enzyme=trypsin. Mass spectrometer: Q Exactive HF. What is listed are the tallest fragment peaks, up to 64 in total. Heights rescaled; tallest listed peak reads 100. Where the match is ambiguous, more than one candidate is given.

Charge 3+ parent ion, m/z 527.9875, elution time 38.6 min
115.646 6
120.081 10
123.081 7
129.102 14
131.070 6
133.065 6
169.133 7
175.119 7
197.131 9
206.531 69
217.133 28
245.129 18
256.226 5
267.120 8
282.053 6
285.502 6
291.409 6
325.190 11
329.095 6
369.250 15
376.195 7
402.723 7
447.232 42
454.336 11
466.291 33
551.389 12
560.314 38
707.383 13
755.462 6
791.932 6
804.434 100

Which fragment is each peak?
175.119 -> y1+; 376.195 -> y3+; 447.232 -> y4+; 560.314 -> y5+; 707.383 -> y6+; 804.434 -> y7+; 402.723 -> y7++; 454.336 -> b4+; 551.389 -> b5+; 245.129 -> y2-NH3+; 169.133 -> b3-H2O++; 325.190 -> int PVQ; 120.081 -> immonium F

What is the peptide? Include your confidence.
  IKIVPVQPFIANSR | 0.99

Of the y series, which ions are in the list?
y1, y3, y4, y5, y6 and y7.

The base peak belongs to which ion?
mz=804.434; ion=y7+; description=the last 7 residues (PFIANSR), charge 1+